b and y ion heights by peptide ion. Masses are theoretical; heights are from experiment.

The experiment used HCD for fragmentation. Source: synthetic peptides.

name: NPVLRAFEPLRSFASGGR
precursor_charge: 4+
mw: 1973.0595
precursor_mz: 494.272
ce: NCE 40
ions:
  - [175.119, 35, "y1"]
  - [188.601, 2, "y4(2+)"]
  - [212.103, 3, "b2"]
  - [232.140, 3, "y2"]
  - [289.162, 11, "y3"]
  - [311.171, 2, "b3"]
  - [349.861, 6, "y10(3+)"]
  - [376.194, 21, "y4"]
  - [419.220, 4, "y8(2+)"]
  - [447.231, 17, "y5"]
  - [475.762, 10, "y9(2+)"]
  - [517.611, 7, "y14(3+)"]
  - [524.288, 100, "y10(2+)"]
  - [555.306, 44, "y15(3+)"]
  - [588.329, 45, "y16(3+)"]
  - [588.810, 11, "y11(2+)"]
  - [594.299, 6, "y6"]
  - [620.680, 16, "y17(3+)"]
  - [662.344, 5, "y12(2+)"]
  - [681.331, 13, "y7"]
  - [697.862, 11, "y13(2+)"]

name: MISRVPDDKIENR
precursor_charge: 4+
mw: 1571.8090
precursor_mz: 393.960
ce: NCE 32
ions:
  - [175.119, 17, "y1"]
  - [244.636, 1, "b4(2+)"]
  - [245.132, 4, "b2"]
  - [266.148, 3, "y4(2+)"]
  - [289.162, 46, "y2"]
  - [329.502, 1, "y8(3+)"]
  - [330.195, 15, "y5(2+)"]
  - [387.709, 22, "y6(2+)"]
  - [418.204, 86, "y3"]
  - [443.569, 10, "y11(3+)"]
  - [445.222, 2, "y7(2+)"]
  - [457.724, 1, "b8(2+)"]
  - [481.263, 8, "y12(3+)"]
  - [488.265, 2, "b4"]
  - [493.749, 7, "y8(2+)"]
  - [521.771, 8, "b9(2+)"]
  - [531.289, 100, "y4"]
  - [543.283, 1, "y9(2+)"]
  - [621.333, 2, "y10(2+)"]
  - [659.383, 9, "y5"]
  - [664.849, 16, "y11(2+)"]
  - [774.410, 5, "y6"]
  - [799.413, 5, "b7"]
  - [889.437, 3, "y7"]
  - [914.440, 1, "b8"]
  - [986.490, 1, "y8"]

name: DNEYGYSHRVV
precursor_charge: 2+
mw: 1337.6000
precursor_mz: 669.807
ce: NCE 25
ions:
  - [217.155, 4, "y2"]
  - [230.077, 45, "b2"]
  - [359.120, 76, "b3"]
  - [373.256, 23, "y3"]
  - [380.709, 2, "y6(2+)"]
  - [409.219, 6, "y7(2+)"]
  - [490.751, 43, "y8(2+)"]
  - [510.315, 23, "y4"]
  - [522.183, 9, "b4"]
  - [555.272, 30, "y9(2+)"]
  - [561.734, 42, "b9(2+)"]
  - [579.205, 9, "b5"]
  - [597.347, 50, "y5"]
  - [611.268, 54, "b10(2+)"]
  - [612.294, 55, "y10(2+)"]
  - [742.268, 5, "b6"]
  - [760.410, 24, "y6"]
  - [817.432, 100, "y7"]
  - [829.300, 3, "b7"]
  - [966.359, 4, "b8"]
  - [980.495, 48, "y8"]
  - [1109.537, 11, "y9"]
  - [1122.460, 3, "b9"]

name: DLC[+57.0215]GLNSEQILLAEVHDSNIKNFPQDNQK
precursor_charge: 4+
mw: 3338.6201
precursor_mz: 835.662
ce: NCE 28
ions:
  - [147.113, 32, "y1"]
  - [229.118, 67, "b2"]
  - [275.171, 25, "y2"]
  - [389.149, 43, "b3"]
  - [389.214, 29, "y3"]
  - [446.170, 55, "b4"]
  - [559.254, 15, "b5"]
  - [716.863, 11, "y12(2+)"]
  - [729.353, 82, "y6"]
  - [737.378, 19, "y19(3+)"]
  - [842.906, 46, "y14(2+)"]
  - [876.421, 27, "y7"]
  - [892.440, 37, "y15(2+)"]
  - [956.961, 27, "y16(2+)"]
  - [984.478, 24, "b26(3+)"]
  - [984.500, 24, "y26(3+)"]
  - [990.464, 35, "y8"]
  - [992.480, 100, "y17(2+)"]
  - [1049.022, 71, "y18(2+)"]
  - [1105.564, 91, "y19(2+)"]
  - [1118.559, 24, "y9"]
  - [1162.106, 43, "y20(2+)"]
  - [1226.135, 18, "y21(2+)"]
  - [1290.656, 11, "y22(2+)"]
  - [1432.718, 13, "y12"]

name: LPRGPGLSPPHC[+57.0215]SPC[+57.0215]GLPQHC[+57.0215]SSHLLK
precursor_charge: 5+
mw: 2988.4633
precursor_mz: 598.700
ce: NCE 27
ions:
  - [147.113, 18, "y1"]
  - [187.144, 4, "y3(2+)"]
  - [211.144, 11, "b2"]
  - [260.197, 17, "y2"]
  - [289.674, 10, "b6(2+)"]
  - [346.216, 10, "b7(2+)"]
  - [389.732, 30, "b8(2+)"]
  - [402.873, 9, "y10(3+)"]
  - [452.900, 10, "b13(3+)"]
  - [491.250, 19, "y8(2+)"]
  - [545.269, 26, "y14(3+)"]
  - [555.314, 6, "b11(2+)"]
  - [574.280, 7, "y15(3+)"]
  - [578.341, 39, "b6"]
  - [595.296, 57, "b17(3+)"]
  - [603.806, 100, "y10(2+)"]
  - [635.330, 10, "b12(2+)"]
  - [660.348, 16, "y11(2+)"]
  - [670.333, 11, "b19(3+)"]
  - [673.310, 14, "y17(3+)"]
  - [678.846, 22, "b13(2+)"]
  - [688.859, 17, "y12(2+)"]
  - [705.661, 28, "y18(3+)"]
  - [727.372, 7, "b14(2+)"]
  - [738.012, 88, "y19(3+)"]
  - [767.022, 46, "y20(3+)"]
  - [768.874, 9, "y13(2+)"]
  - [769.363, 11, "b21(3+)"]
  - [778.457, 10, "b8"]
  - [817.401, 31, "y14(2+)"]
  - [835.898, 30, "b16(2+)"]
  - [844.435, 14, "y7"]
  - [860.917, 8, "y15(2+)"]
  - [892.440, 9, "b17(2+)"]
  - [981.493, 9, "y8"]
  - [1206.605, 8, "y10"]

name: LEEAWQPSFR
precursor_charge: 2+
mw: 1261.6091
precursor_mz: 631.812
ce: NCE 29
ions:
  - [175.119, 33, "y1"]
  - [243.134, 65, "b2"]
  - [322.187, 5, "y2"]
  - [372.177, 22, "b3"]
  - [409.219, 4, "y3"]
  - [443.214, 19, "b4"]
  - [506.272, 100, "y4"]
  - [575.270, 12, "y9(2+)"]
  - [629.293, 8, "b5"]
  - [634.331, 45, "y5"]
  - [757.352, 10, "b6"]
  - [820.410, 44, "y6"]
  - [854.404, 12, "b7"]
  - [891.447, 36, "y7"]
  - [1020.490, 46, "y8"]
  - [1149.532, 6, "y9"]

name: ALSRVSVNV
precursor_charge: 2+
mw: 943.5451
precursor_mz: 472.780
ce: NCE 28
ions:
  - [118.086, 25, "y1"]
  - [185.128, 25, "b2"]
  - [232.129, 42, "y2"]
  - [264.169, 1, "b5(2+)"]
  - [272.160, 1, "b3"]
  - [307.685, 4, "b6(2+)"]
  - [331.198, 2, "y3"]
  - [357.219, 3, "b7(2+)"]
  - [414.240, 6, "b8(2+)"]
  - [418.230, 1, "y4"]
  - [428.262, 8, "b4"]
  - [437.261, 1, "y8(2+)"]
  - [517.298, 1, "y5"]
  - [527.330, 9, "b5"]
  - [614.362, 31, "b6"]
  - [673.399, 3, "y6"]
  - [713.430, 100, "b7"]
  - [760.431, 56, "y7"]
  - [827.473, 71, "b8"]
  - [873.515, 3, "y8"]

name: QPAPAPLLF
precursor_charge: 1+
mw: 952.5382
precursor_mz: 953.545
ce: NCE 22
ions:
  - [465.246, 13, "b5"]
  - [489.307, 100, "y4"]
  - [657.397, 85, "y6"]
  - [675.382, 14, "b7"]
  - [728.434, 25, "y7"]
  - [788.466, 24, "b8"]
  - [825.487, 10, "y8"]

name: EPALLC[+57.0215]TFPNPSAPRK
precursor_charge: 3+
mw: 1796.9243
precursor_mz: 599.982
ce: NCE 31
ions:
  - [147.113, 19, "y1"]
  - [298.140, 3, "b3"]
  - [328.198, 29, "y6(2+)"]
  - [385.219, 5, "y7(2+)"]
  - [400.267, 12, "y3"]
  - [411.224, 5, "b4"]
  - [433.746, 41, "y8(2+)"]
  - [471.304, 11, "y4"]
  - [507.280, 17, "y9(2+)"]
  - [524.308, 5, "b5"]
  - [557.804, 4, "y10(2+)"]
  - [558.336, 16, "y5"]
  - [637.819, 34, "y11(2+)"]
  - [655.389, 100, "y6"]
  - [684.339, 22, "b6"]
  - [694.361, 20, "y12(2+)"]
  - [750.903, 3, "y13(2+)"]
  - [785.386, 14, "b7"]
  - [786.422, 12, "y14(2+)"]
  - [866.484, 98, "y8"]
  - [932.455, 9, "b8"]
  - [1013.553, 12, "y9"]
  - [1114.600, 9, "y10"]
  - [1274.631, 2, "y11"]

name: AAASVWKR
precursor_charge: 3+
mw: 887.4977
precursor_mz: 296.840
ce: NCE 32
ions:
  - [143.081, 26, "b2"]
  - [175.119, 87, "y1"]
  - [245.150, 5, "y3(2+)"]
  - [294.684, 6, "y4(2+)"]
  - [303.214, 30, "y2"]
  - [338.200, 7, "y5(2+)"]
  - [373.719, 4, "y6(2+)"]
  - [400.219, 3, "b5"]
  - [489.293, 100, "y3"]
  - [588.362, 28, "y4"]
  - [675.394, 63, "y5"]
  - [746.431, 9, "y6"]